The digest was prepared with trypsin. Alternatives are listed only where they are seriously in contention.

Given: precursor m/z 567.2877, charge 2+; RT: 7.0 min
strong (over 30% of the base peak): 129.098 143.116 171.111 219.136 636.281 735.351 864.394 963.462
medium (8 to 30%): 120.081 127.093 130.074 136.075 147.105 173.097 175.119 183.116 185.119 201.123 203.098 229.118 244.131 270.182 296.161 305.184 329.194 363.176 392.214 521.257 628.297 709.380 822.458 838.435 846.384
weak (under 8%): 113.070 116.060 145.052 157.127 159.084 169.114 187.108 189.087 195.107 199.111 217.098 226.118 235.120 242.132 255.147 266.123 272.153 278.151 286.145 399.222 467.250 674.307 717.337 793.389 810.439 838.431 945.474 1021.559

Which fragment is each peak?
[(143.116, "a2"), (171.111, "b2"), (201.123, "internal-VE-CO"), (229.118, "internal-VE"), (270.182, "b3"), (305.184, "y3"), (392.214, "y4"), (399.222, "b4"), (521.257, "y5"), (636.281, "y6"), (717.337, "y7-H2O"), (735.351, "y7"), (846.384, "y8-H2O"), (864.394, "y8"), (963.462, "y9")]

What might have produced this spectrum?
{"AVVEVDESGTK": 0.99}

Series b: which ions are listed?
b2, b3 and b4.